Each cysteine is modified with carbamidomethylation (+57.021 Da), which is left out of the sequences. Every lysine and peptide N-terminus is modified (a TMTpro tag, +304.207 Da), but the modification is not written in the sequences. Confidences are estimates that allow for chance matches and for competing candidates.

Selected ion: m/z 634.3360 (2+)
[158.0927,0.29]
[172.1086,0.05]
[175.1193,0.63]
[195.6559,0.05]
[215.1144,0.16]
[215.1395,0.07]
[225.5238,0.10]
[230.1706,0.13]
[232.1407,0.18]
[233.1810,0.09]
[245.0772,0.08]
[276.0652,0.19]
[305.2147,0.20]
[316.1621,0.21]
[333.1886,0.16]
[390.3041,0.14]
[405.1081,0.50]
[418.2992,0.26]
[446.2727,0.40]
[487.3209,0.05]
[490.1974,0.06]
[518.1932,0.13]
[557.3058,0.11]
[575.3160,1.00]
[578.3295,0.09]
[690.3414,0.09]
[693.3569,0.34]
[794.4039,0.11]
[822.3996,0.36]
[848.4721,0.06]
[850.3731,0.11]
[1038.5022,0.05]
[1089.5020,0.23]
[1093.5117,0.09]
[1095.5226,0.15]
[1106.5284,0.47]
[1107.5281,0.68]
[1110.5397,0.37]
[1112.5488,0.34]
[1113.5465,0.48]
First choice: ICDEITGR, firm, 99%
Chemical formula: C46[13C]7H91N13[15N]2O18S
Monoisotopic mass: 1266.6563 Da
Precursor error: +0.9 ppm
Intensity explained: 63%
Order not shown by the fragments: none
Peak annotations: 158.0927 y1-NH3; 175.1193 y1; 215.1144 y2-NH3; 215.1395 internal-IT; 232.1407 y2; 245.0772 internal-DE; 276.0652 internal-CD; 305.2147 cleaved tag; 316.1621 y3-NH3; 333.1886 y3; 390.3041 a1; 405.1081 internal-CDE; 418.2992 b1; 446.2727 y4; 518.1932 internal-CDEI; 557.3058 y5-H2O; 575.3160 y5; 578.3295 b2; 690.3414 y6; 693.3569 b3; 794.4039 a4; 822.3996 b4; 850.3731 y7

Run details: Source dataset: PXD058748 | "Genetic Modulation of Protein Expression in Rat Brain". The sample is from Rattus norvegicus. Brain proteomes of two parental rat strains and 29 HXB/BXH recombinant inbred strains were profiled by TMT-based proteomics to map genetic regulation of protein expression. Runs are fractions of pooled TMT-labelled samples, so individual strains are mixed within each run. Recorded for this sample: material: whole brain. Proteolytic enzyme: trypsin. Measured on Orbitrap Fusion (HCD).